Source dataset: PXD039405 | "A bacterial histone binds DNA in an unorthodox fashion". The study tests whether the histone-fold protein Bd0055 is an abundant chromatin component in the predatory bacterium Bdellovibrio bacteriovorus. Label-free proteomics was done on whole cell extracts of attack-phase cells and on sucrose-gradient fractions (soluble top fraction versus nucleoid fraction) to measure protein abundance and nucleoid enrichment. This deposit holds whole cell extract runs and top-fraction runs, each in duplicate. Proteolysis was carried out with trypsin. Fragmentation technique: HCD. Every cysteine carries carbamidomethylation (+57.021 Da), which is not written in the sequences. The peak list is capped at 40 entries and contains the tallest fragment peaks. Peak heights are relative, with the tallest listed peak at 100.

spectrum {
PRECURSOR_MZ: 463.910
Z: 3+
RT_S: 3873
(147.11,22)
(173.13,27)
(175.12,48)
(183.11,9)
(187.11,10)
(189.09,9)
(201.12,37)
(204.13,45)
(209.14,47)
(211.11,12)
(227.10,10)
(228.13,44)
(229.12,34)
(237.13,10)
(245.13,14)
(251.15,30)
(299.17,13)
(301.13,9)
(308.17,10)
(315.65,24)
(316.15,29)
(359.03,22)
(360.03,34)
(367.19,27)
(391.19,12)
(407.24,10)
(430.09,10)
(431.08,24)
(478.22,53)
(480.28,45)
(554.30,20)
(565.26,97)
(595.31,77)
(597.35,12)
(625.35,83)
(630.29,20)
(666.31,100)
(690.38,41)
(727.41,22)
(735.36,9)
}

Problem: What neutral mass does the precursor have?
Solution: The expression (m/z − 1.00728) × 3 evaluates to 1388.708 Da.

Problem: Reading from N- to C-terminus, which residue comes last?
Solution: That is arginine (R).

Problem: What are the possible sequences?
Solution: LHGVFAVTSSTDR
Chance of being right: 99%

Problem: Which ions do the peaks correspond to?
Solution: 175.12 = y1, 391.19 = y3, 478.22 = y4, 565.26 = y5, 666.31 = y6, 251.15 = b2, 308.17 = b3, 407.24 = b4, 554.30 = b5, 625.35 = b6, 597.35 = a6

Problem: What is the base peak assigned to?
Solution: m/z 666.31 is due to y6, that is, the last 6 residues (TSSTDR), charge 1+.

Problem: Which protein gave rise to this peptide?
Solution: Chemotaxis protein (B9G79_03390, A0A1Z3N5B9, Bdellovibrio bacteriovorus), residues 197 to 209.

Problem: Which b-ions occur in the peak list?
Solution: b2, b3, b4, b5 and b6.